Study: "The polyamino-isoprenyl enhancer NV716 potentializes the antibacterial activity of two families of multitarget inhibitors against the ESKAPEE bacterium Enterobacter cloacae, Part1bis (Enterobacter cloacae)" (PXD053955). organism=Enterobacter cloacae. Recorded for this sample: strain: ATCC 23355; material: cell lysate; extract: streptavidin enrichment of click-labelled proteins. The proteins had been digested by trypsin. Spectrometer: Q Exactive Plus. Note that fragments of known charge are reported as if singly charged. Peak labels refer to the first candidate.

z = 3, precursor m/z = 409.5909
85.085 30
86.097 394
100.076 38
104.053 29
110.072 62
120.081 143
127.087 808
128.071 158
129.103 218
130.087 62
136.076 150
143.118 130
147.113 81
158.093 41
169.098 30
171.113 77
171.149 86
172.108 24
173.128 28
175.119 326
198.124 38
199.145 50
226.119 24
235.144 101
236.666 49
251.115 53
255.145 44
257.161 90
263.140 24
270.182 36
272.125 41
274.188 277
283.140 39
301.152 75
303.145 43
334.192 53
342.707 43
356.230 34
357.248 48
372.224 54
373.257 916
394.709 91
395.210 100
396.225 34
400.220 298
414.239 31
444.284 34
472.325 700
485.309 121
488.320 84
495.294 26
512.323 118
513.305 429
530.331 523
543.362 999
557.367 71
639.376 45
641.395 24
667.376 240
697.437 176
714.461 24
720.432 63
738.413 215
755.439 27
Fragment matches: y1 (175.12) | y2 (274.19) | y3 (373.26) | y4 (472.33) | y4^2 (236.67) | y5 (543.36) | y6 (714.46) | b3 (301.15) | b4 (400.22) | b5 (513.31) | b6^2 (342.71) | b7 (755.44) | y1-NH3 (158.09) | y2-NH3 (257.16) | y3-NH3 (356.23) | y6-NH3 (697.44) | y9-H2O^2 (512.32) | b2-NH3 (169.10) | b3-H2O (283.14) | b5-H2O (495.29) | b6-NH3 (667.38) | b6-NH3^2 (334.19) | b7-NH3 (738.41) | a4 (372.22) | a5 (485.31) | internal-AV-CO (143.12) | internal-AV (171.11) | internal-VV-CO (171.15) | internal-VV (199.15) | internal-AVV (270.18) | internal-GDV (272.13) | immonium L/I (86.10)
Potential peptides:
- KGDVLK(carb)AVVVR	90%
Modified residues: carbamylation on K6 | Formula: C54H99N17O15 | Calculated mass: 1225.7507 Da | Mass error: +0.2 ppm | Bond coverage: 8 of 10 | Protein's organism: Enterobacter cloacae | Neutral mass: 1225.751 Da